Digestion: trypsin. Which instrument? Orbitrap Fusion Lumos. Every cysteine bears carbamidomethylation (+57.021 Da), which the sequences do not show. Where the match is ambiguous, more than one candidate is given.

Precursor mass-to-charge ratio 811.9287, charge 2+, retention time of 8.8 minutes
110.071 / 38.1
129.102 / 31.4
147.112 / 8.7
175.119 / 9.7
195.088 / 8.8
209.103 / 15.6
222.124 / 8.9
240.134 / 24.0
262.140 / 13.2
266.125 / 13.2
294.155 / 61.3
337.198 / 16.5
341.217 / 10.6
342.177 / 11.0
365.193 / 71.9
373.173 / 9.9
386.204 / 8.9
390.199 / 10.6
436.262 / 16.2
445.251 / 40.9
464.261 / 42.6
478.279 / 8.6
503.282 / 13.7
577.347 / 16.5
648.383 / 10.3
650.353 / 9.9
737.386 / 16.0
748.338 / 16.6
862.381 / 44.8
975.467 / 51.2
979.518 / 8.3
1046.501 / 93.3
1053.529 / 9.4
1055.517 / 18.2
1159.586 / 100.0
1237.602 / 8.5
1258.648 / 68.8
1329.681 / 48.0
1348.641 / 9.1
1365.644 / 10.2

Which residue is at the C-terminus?
R = arginine.

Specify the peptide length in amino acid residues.
The peptide has 16 residues.

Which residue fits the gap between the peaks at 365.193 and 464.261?
Delta = 99.068; match: valine (V) (residue mass 99.068).

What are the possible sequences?
VGHAVLAINGMDVNGR
Probability correct: 0.99

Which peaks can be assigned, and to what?
| m/z | ion |
|---|---|
| 110.071 | immonium H |
| 129.102 | a(2) |
| 175.119 | y(1) |
| 195.088 | int. GH |
| 209.103 | int. HA |
| 266.125 | int. GHA |
| 294.155 | b(3) |
| 337.198 | a(4) |
| 365.193 | b(4) |
| 436.262 | a(5) |
| 445.251 | y(4) |
| 464.261 | b(5) |
| 577.347 | b(6) |
| 648.383 | b(7) |
| 748.338 | y(7) |
| 862.381 | y(8) |
| 975.467 | y(9) |
| 1046.501 | y(10) |
| 1159.586 | y(11) |
| 1258.648 | y(12) |
| 1329.681 | y(13) |

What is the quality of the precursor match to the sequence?
With a calculated m/z of 811.9252, the error comes to +4.3 ppm.